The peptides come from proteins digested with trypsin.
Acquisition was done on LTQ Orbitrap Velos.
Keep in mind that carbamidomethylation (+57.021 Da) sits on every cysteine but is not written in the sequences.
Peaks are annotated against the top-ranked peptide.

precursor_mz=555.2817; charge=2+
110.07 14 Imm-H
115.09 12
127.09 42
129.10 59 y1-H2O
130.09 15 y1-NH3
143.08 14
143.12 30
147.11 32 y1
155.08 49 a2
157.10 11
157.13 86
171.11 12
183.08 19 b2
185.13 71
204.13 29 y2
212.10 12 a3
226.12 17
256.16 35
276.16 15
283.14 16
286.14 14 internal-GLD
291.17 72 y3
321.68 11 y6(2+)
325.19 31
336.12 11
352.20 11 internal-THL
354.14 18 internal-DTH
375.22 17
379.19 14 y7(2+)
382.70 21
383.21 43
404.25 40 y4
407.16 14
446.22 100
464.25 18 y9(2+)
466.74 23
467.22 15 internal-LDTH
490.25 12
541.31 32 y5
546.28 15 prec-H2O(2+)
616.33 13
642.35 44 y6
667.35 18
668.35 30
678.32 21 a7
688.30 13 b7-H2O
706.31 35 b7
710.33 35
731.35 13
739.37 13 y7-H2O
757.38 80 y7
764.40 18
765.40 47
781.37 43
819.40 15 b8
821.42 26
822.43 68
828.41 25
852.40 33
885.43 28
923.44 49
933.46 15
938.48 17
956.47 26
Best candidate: (-17.03)-QAGLDTHLSGK [99%]
Monoisotopic mass: 1108.5513 Da
Intensity explained: 38%
Residues the ladder does not order: Q1-A2, G3-L4
Probably co-isolated: ALAAAGYDVEK, charge 2, m/z 554.29; its peaks: 185.13 = b2, 256.16 = b3, 276.16 = y2, 375.22 = y3, 490.25 = y4, 710.33 = y6, 781.37 = y7, 852.40 = y8, 923.44 = y9